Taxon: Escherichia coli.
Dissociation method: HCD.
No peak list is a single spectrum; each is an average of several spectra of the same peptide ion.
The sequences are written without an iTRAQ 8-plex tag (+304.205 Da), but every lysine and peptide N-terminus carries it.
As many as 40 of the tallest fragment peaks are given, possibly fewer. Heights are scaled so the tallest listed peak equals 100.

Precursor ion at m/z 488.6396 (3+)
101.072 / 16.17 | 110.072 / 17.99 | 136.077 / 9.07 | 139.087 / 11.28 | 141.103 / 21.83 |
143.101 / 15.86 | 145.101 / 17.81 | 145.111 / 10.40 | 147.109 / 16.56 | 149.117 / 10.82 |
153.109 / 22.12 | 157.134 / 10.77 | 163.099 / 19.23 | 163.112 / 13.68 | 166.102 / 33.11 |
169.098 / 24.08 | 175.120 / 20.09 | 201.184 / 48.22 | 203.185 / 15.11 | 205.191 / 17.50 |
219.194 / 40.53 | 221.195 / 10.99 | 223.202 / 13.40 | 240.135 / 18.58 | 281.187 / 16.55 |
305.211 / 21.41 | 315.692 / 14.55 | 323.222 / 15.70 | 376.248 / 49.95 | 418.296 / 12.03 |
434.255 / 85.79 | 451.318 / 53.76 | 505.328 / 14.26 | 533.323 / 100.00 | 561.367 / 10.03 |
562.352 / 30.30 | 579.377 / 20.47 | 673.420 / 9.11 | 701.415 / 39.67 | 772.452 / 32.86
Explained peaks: 451.32 -> y1, 579.38 -> y2, 434.26 -> b1, 533.32 -> b2, 701.42 -> b4, 772.45 -> b5, 561.37 -> y2-H2O, 562.35 -> y2-NH3, 505.33 -> a2, 673.42 -> a4, 240.14 -> internal PAA, 101.07 -> imm(Q), 305.21 -> intact tag
Peptide matches:
#1 EVPAAIQK (99%)
PTMs: only the fixed ones | Molecular formula: C52[13C]14H114N16[15N]2O18 | Calculated mass: 1462.8969 Da | Matched intensity: 46% | Bond coverage: 6 of 7 | From protein: Small ribosomal subunit protein uS5 (rpsE, P0A7W1) | Position in protein: 55-62